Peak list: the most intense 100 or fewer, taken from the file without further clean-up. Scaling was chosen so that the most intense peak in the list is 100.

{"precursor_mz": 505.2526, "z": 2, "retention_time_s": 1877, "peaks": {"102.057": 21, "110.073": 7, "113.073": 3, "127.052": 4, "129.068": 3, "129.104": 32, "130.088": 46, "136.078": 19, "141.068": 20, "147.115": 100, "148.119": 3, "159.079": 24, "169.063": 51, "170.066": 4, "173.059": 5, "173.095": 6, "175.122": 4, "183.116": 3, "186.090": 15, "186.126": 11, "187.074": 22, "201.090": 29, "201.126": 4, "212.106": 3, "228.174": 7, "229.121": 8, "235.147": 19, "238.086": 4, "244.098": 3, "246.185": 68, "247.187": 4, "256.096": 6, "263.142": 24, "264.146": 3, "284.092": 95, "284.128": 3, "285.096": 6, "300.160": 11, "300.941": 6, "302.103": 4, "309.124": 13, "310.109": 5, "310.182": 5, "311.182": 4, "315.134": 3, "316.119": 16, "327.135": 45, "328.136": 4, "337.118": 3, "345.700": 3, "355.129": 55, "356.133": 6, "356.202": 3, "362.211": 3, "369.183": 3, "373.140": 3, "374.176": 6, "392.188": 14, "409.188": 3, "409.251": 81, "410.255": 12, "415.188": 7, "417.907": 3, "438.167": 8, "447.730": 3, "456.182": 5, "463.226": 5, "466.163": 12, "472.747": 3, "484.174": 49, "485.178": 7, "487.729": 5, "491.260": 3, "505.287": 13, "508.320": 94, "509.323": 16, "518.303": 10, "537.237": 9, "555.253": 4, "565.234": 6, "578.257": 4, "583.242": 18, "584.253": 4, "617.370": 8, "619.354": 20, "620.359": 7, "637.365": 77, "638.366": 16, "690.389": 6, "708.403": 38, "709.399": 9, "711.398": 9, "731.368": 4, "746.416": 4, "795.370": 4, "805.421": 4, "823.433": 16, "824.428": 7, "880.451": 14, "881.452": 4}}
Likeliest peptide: EGDAEVYVK (prob. 0.99)
Monoisotopic mass: 1008.4764 Da
Precursor error: +14.1 ppm
Intensity explained: 80%
Protein: Cysteine synthase (cysK, A0A2X0PVX8)
Location: 25-33
Species: Brochothrix thermosphacta
Order not fixed by the main ion series: none
Assignments: 147.115: y1, 284.092: b3-H2O, 508.320: y4, 409.251: y3, 637.365: y5, 246.185: y2, 355.129: b4-H2O, 169.063: b2-H2O, 484.174: b5-H2O, 130.088: y1-NH3, 708.403: y6, 129.104: y1-H2O, 201.090: int. AE, 263.142: int. VY, 159.079: a2, 187.074: b2, 102.057: a1, 619.354: y5-H2O, 235.147: int. VY-CO, 136.078: Y immonium, 583.242: b6-H2O, 638.366: y5 isotope, 823.433: y7, 316.119: int. DAE, 509.323: y4 isotope, 392.188: int. EVY, 880.451: y8, 410.255: y3 isotope, 300.160: int. AEV, 229.121: int. EV, 228.174: y2-H2O, 415.188: int. DAEV, 620.359: y5-H2O isotope, 485.178: b5-H2O isotope, 690.389: y6-H2O, 285.096: b3-H2O isotope, 173.095: int. AE-CO, 356.133: b4-H2O isotope, 374.176: int. EVY-H2O, 310.182: y5-H2O^2, 463.226: int. AEVY, 173.059: int. GD, 302.103: b3, 805.421: y7-H2O, 247.187: y2 isotope, 881.452: y8 isotope, 201.126: int. EV-CO, 170.066: b2-H2O isotope, 244.098: int. GDA, 491.260: int. EVYV, 373.140: b4, 264.146: int. VY isotope, 362.211: int. VYV, 148.119: y1 isotope, 345.700: y6-H2O^2

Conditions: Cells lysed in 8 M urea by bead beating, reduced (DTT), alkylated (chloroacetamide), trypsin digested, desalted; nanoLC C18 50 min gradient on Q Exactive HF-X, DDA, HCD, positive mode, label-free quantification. Sample details: material: bacterial cells; medium: meat simulation medium; time: exponential growth phase. Digestion: trypsin. The spectra come from Q Exactive HF-X, and fragmentation was by HCD.